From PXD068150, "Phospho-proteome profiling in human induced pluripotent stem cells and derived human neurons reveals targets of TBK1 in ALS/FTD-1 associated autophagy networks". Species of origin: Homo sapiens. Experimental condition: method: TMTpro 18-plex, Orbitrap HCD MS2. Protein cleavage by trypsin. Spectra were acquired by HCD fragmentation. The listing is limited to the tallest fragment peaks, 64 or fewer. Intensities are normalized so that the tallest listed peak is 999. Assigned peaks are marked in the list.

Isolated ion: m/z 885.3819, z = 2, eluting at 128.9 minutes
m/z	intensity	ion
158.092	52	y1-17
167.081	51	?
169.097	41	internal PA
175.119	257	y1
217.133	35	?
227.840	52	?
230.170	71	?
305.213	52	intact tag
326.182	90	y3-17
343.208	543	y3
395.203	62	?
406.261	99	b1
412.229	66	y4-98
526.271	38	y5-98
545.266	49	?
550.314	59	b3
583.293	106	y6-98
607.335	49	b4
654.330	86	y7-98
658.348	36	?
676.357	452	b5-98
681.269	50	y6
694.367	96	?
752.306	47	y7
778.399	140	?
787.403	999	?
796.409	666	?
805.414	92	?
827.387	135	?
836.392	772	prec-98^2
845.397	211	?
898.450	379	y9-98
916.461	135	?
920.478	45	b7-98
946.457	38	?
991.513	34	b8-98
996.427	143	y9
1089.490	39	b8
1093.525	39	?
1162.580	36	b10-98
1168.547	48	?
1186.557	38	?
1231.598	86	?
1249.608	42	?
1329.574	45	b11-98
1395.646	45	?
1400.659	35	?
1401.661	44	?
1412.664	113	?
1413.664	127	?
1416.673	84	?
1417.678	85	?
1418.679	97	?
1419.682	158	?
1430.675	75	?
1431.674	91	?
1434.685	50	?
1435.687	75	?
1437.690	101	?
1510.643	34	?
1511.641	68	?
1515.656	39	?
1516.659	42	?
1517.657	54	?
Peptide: (tmtpro)-TGSGS(ph)PFAGNS(ph)PAR (confidence 0.99)
Modified residues: a TMTpro tag on the N-terminus, phosphorylation on S5 and phosphorylation on S11
Formula: C62[13C]7H111N19[15N]2O29P2
Error: -0.8 ppm
Matched intensity: 44%
Cleavages seen: 8 of 13
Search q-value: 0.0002
Source protein: Zinc finger CCCH domain-containing protein 4 (ZC3H4, Q9UPT8)
Protein positions: 1265-1278
Species: Homo sapiens
Neutral mass: 1768.749 Da
Order taken from the database: G2-S3, P6-F7, G9-S11, P12-A13